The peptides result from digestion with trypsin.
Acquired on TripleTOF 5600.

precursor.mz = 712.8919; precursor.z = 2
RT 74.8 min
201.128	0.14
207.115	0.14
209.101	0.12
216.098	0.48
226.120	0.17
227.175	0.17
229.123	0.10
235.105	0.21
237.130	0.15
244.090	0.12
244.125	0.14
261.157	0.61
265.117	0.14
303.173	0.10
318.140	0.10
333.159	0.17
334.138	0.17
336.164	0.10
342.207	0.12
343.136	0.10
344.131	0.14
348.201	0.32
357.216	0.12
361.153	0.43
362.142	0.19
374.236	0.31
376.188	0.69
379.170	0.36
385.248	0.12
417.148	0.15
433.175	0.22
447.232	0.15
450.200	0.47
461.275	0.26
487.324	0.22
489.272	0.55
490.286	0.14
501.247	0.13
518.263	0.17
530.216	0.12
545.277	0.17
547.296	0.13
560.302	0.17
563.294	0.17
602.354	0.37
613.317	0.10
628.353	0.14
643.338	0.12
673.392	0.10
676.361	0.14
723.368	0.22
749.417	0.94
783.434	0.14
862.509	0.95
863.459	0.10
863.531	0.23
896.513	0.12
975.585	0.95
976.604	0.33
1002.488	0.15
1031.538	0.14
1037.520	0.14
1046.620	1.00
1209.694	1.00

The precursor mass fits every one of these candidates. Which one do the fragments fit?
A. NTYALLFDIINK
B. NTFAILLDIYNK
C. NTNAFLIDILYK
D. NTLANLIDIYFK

(A)

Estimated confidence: 99%
Fragment matches:
y10+	1209.69
y9+	1046.62
y8+	975.59
y7+	862.51
y6+	749.42
internal LFD	376.19
y2+	261.16
internal LLFD	489.27
b2+	216.10
b4+	450.20
b3-H2O+	361.15
y5+	602.35
y3+	374.24
internal YALL	461.28
y4+	487.32
b4-NH3+	433.18
internal LL	227.18
b5-H2O+	545.28
y2-NH3+	244.13
internal TY	265.12
b6+	676.36
y3-NH3+	357.22